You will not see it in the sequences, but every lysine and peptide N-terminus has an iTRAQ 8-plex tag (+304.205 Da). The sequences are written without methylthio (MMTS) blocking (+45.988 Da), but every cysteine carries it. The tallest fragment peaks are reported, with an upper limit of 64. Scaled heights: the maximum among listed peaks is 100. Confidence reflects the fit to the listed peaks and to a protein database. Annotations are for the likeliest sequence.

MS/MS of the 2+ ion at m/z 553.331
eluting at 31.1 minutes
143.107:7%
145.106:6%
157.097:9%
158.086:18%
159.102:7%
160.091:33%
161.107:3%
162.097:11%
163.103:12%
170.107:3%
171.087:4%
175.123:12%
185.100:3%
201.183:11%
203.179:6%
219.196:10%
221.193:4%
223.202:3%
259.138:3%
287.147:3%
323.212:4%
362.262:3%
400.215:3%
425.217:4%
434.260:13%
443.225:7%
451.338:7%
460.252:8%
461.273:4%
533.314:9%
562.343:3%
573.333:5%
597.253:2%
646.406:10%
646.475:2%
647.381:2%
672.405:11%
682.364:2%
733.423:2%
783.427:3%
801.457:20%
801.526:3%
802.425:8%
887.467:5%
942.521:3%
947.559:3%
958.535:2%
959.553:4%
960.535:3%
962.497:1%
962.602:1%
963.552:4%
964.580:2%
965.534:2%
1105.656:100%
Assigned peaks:
p	1105.66
b1	434.26
y6	672.41
b3	646.41
b2	533.31
y4	460.25
y4-NH3	443.23
y5	573.33
y2-NH3	259.14
Top hit: EVLPSTR
Confidence in the match: fairly confident
Close rivals: none close
PTMs: only the fixed ones
Formula: C41[13C]7H84N13[15N]O15
Share of listed intensity explained: 38%
Bond coverage: 3 of 6
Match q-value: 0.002
Protein match: Staphylococcal nuclease domain-containing protein 1 (SND1, Q7KZF4)
Residues: 770-776

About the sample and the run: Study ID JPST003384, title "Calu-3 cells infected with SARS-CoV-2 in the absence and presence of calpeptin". This one is from Homo sapiens. Conditions of this sample: strain: Calu-3; material: cells. Digestion of the proteins employed trypsin. Data were collected on TripleTOF 5600.